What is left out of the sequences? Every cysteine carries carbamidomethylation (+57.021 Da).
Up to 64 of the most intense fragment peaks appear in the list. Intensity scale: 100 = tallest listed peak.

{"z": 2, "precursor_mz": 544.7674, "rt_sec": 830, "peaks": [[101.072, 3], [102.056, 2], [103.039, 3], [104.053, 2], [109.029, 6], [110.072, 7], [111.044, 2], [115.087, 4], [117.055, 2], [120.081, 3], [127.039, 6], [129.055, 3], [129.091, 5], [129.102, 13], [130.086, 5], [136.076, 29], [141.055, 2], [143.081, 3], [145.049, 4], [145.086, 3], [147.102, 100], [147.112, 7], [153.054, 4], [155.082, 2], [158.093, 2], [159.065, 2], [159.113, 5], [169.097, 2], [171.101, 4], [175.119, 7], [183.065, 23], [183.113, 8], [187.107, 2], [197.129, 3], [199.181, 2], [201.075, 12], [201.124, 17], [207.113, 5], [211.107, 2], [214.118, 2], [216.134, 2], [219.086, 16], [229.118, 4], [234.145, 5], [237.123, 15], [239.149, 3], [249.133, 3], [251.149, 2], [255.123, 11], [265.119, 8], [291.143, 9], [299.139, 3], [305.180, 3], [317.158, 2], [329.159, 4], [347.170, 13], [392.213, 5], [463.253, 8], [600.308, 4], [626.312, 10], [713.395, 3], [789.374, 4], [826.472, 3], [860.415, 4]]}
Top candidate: EVAYYASASK (near certain)
Mods: none; Monoisotopic mass: 1087.5186 Da; Mass error: +1.5 ppm; Intensity explained: 26%; Taxon: Chlamydomonas reinhardtii; Residues whose order the peaks leave open: E1-V2
Fragment annotation:
- a1, 102.06
- y1-H2O, 129.10
- y1-NH3, 130.09
- Imm-Y, 136.08
- y1, 147.11
- a2, 201.12
- b2-H2O, 211.11
- y2-H2O, 216.13
- b2, 229.12
- y2, 234.15
- y3, 305.18
- y4, 392.21
- y5, 463.25
- y6, 626.31
- y7, 789.37
- y8, 860.42

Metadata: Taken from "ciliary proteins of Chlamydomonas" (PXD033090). The sample was prepared from Chlamydomonas reinhardtii. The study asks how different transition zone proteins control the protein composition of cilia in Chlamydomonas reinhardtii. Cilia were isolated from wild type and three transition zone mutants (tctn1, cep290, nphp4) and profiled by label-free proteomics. The sample: strain: 21gr (CC-1690, mt+); genotype: wild type; material: cilia. Digest: trypsin. MS instrument: Q Exactive HF | fragmentation: HCD.